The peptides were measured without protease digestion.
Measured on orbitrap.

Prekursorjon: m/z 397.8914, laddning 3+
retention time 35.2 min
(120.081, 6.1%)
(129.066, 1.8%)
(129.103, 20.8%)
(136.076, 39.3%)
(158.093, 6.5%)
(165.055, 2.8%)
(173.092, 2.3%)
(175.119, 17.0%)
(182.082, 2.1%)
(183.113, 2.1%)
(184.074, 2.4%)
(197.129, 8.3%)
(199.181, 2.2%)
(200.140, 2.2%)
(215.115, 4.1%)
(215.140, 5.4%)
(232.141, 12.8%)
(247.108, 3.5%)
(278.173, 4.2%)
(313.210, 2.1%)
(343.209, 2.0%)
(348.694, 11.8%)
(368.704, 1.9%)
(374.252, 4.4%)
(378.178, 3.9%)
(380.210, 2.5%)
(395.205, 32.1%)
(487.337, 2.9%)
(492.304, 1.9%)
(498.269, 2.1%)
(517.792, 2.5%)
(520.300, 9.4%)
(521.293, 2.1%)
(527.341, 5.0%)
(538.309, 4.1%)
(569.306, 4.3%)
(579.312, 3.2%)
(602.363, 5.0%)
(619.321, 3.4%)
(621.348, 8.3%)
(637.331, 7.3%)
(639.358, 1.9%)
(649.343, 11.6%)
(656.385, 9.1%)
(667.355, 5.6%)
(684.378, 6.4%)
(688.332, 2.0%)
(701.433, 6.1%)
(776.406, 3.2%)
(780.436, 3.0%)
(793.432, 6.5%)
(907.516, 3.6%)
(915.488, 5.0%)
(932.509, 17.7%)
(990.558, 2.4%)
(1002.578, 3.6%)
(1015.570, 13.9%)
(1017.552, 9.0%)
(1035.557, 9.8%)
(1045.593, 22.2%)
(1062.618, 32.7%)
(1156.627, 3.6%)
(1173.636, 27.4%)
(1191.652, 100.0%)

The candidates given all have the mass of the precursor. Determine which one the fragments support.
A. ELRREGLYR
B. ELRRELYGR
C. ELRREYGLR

ELRRELYGR, option B.

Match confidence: 99%
Peak annotations: imm(Y) = 136.08 | y1-NH3 = 158.09 | y1 = 175.12 | y2-NH3 = 215.12 | a2 = 215.14 | y2 = 232.14 | b4++ = 278.17 | int(RR) = 313.21 | y3-NH3 = 378.18 | y3 = 395.21 | b4-NH3 = 538.31 | y5-H2O = 619.32 | y5 = 637.33 | a5 = 656.39 | b5-NH3 = 667.36 | b5 = 684.38 | y6-NH3 = 776.41 | b6-NH3 = 780.44 | y6 = 793.43 | y7-NH3 = 932.51 | b8 = 1017.55 | y8-NH3 = 1045.59 | y8 = 1062.62